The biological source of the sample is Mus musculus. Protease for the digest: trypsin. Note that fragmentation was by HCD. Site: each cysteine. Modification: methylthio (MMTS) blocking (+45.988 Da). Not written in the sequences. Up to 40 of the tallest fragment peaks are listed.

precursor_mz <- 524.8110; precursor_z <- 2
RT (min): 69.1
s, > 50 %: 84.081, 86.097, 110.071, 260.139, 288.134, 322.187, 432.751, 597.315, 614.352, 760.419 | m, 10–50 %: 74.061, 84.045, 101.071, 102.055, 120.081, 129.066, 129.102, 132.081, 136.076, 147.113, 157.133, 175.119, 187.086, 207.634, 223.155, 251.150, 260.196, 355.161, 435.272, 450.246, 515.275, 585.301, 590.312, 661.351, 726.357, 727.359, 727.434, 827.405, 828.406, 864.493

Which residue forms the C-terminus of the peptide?
K, lysine.

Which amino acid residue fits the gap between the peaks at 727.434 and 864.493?
That is a gap of 137.059, so it matches histidine (H) (residue mass 137.059).

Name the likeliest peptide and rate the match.
AIHLPEQLK, near certain, 99%

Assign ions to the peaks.
y1 147.11, y2 260.20, y5 614.35, y6 727.43, y7 864.49, y7^2+ 432.75, b3 322.19, b4 435.27, y1-H2O 129.10, a2 157.13, PEQ internal 355.16, imm E-H2O 84.05, imm K-NH3 84.08, imm L/I 86.10, imm Q 101.07, imm E 102.06, imm H 110.07